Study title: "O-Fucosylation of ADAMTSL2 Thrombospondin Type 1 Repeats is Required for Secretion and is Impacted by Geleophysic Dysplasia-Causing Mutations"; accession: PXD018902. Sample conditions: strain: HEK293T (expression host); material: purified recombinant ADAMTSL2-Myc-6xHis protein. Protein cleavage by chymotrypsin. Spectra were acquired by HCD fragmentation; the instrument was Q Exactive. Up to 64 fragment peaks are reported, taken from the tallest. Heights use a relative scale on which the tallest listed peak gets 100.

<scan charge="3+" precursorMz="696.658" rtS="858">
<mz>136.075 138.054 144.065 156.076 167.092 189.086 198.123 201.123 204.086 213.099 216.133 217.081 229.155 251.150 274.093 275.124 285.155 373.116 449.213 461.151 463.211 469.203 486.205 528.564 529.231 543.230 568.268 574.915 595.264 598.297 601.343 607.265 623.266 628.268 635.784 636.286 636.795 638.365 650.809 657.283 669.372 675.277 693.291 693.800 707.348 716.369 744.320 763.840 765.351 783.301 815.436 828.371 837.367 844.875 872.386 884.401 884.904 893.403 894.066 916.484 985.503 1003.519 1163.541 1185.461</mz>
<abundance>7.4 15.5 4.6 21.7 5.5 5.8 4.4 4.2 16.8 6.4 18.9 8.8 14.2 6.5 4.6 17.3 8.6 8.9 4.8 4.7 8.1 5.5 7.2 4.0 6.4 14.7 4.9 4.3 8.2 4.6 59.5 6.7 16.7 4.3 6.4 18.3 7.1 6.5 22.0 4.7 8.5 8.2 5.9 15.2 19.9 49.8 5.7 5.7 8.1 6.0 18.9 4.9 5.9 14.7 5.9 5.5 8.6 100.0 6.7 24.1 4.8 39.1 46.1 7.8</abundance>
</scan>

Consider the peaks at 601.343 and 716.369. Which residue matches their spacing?
The peaks are 115.026 apart, matching aspartate (D) with residue mass 115.027.

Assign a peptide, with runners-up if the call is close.
SSKPC(+57.02)DLHC(+57.02)STVDGQRQL
Chance of being right: 0.99
Runners-up: none in contention

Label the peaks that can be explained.
y15^2+ (893.40), y5 (601.34), y6 (716.37), y10 (1163.54), y9 (1003.52), y8 (916.48), y11^2+ (650.81), y12^2+ (707.35), SK internal (216.13), y7 (815.44), y14^2+ (844.88), b9^2+ (543.23), PC(+57.02)D internal (373.12), y15-H2O^2+ M+1 (884.90), b3-H2O (285.16), b6 (675.28), b8^2+ (463.21), PC(+57.02)DL internal (486.21), LH internal (251.15), ST internal (189.09), b13^2+ (744.32), y15-H2O^2+ (884.40), y9-H2O (985.50), SK-H2O internal (198.12), b11-H2O^2+ (628.27), TV internal (201.12)

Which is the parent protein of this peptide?
ADAMTS-like protein 2 (Adamtsl2, Q7TSK7), residues 144 to 161.